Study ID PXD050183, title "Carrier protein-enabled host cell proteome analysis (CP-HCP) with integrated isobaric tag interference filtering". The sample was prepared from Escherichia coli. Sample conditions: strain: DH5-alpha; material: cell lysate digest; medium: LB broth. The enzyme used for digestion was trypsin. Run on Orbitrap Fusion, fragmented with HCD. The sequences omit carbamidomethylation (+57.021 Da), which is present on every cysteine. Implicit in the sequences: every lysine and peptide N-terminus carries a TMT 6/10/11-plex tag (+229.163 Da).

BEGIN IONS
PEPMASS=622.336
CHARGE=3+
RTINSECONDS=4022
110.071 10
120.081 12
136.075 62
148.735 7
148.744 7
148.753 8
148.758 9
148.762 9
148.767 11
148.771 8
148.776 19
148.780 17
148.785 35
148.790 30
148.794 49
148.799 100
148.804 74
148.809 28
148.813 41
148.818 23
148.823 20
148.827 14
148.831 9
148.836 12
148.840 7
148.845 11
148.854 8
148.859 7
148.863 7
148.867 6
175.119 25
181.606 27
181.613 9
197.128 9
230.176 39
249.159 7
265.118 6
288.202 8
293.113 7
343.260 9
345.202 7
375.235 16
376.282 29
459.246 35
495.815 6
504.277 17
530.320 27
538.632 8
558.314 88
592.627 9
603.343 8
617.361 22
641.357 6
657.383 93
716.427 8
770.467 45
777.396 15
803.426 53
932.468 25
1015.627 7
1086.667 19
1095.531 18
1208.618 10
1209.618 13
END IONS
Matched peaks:
- y1, 175.119
- y2, 288.202
- y3, 375.235
- y4, 504.277
- y5, 617.361
- y7, 803.426
- y8, 932.468
- y9, 1095.531
- y10, 1208.618
- b1, 345.202
- b2, 459.246
- b3, 558.314
- b4, 657.383
- b5, 770.467
- a3, 530.320
- imm Y, 136.075
- y10 isotope, 1209.618
Suggested sequence: DNVVIYEGELESLR (near certain)
PTMs: only the fixed ones
Theoretical neutral mass: 1863.9781 Da
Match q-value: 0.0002
Measured neutral mass: 1863.986 Da